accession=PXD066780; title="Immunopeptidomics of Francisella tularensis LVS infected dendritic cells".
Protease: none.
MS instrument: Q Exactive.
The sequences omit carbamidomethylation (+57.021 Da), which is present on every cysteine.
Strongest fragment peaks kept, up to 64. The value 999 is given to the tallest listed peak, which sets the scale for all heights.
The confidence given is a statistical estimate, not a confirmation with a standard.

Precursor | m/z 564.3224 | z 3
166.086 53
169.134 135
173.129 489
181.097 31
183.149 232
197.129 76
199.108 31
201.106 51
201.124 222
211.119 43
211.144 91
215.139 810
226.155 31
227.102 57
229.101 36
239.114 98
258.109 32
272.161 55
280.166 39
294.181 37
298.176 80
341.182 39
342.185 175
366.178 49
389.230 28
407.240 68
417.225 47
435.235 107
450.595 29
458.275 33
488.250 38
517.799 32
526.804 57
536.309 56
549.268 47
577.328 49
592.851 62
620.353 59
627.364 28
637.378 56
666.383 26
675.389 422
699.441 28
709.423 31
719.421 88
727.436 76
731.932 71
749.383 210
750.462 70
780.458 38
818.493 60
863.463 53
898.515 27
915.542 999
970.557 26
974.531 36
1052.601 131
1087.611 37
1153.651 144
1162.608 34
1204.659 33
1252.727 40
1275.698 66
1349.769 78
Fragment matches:
m/z 915.542: y8
m/z 173.129: int VT-CO
m/z 675.389: y12²⁺
m/z 183.149: int PL-CO
m/z 201.124: int VT
m/z 342.185: b3
m/z 1153.651: y10
m/z 169.134: int PV-CO
m/z 1052.601: y9
m/z 435.235: int PVTH
m/z 239.114: int TH
m/z 211.144: int PL
m/z 719.421: y6
m/z 298.176: int PVT
m/z 1349.769: y12
m/z 197.129: int PV
m/z 731.932: y13²⁺
m/z 818.493: y7
m/z 620.353: y5
m/z 526.804: y9²⁺
m/z 637.378: int PVVRNA
m/z 536.309: b10²⁺
m/z 166.086: y1
m/z 201.106: a2
m/z 577.328: y10²⁺
m/z 211.119: int TH-CO
m/z 1252.727: y11
m/z 280.166: int PVT-H2O
m/z 780.458: y14²⁺
m/z 229.101: b2
m/z 458.275: y8²⁺
m/z 450.595: y12³⁺
m/z 898.515: y8-NH3
m/z 666.383: y12-H2O²⁺
Candidate sequences:
  MPLPVTHPVVRNALF | 0.99
Chemical formula: C79H127N21O18S
Calculated mass: 1689.9389 Da
Error: +3.8 ppm
Matched intensity: 66%
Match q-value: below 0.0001
Protein: Alpha-2-macroglobulin (A2M, Q7SIH1)
Species: Bos taurus
Neutral mass: 1689.945 Da
Stretches of unproven order: R11-L14